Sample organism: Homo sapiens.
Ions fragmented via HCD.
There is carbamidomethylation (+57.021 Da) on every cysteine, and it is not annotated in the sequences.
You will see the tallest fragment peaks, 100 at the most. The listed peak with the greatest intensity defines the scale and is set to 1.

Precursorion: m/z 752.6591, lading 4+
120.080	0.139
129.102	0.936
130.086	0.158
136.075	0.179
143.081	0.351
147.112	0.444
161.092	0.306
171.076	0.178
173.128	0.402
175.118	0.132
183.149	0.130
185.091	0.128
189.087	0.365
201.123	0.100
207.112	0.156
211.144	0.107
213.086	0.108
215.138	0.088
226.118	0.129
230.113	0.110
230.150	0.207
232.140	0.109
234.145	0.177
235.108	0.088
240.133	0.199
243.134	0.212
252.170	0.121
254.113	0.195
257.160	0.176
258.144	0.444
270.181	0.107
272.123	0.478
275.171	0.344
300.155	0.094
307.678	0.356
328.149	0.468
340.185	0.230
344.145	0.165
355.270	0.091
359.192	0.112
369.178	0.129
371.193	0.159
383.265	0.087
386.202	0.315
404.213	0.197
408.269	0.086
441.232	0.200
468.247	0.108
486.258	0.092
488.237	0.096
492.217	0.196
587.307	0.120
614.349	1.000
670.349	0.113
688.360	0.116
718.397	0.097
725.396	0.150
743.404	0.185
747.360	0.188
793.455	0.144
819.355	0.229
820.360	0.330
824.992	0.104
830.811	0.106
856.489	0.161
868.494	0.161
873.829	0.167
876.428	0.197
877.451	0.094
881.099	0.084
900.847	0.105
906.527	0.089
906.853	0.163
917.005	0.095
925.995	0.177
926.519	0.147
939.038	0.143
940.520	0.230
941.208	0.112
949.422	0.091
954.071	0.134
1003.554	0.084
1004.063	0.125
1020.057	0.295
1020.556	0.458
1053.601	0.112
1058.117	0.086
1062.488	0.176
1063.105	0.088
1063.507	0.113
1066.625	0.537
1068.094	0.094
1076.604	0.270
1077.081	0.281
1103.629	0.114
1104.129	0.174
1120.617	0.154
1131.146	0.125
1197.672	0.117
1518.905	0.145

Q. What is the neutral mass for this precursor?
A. Neutral mass: 3006.607 Da; formula: (m/z − 1.00728) × 4.

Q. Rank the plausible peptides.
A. STTVETKEPEKEIRPALELLEPIEQK
Match probability: 99%

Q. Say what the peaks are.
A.
y1-H2O	129.102
y1-NH3	130.086
y1	147.112
a2	161.092
b2-H2O	171.076
b2	189.087
y2-H2O	257.160
y2-NH3	258.144
b3-H2O	272.123
y2	275.171
y5 2+	307.678
int LEP	340.185
int ETK	359.192
b4-H2O	371.193
y3-H2O	386.202
y3	404.213
int PIEQ	468.247
int ETKE	488.237
y5	614.349
y6-H2O	725.396
y6	743.404
y14 2+	824.992
y21 3+	830.811
y7	856.489
y22 3+	873.829
b8	876.428
y23 3+	906.853
y24 3+	940.520
b18 2+	1020.057
b18 2+ isotope	1020.556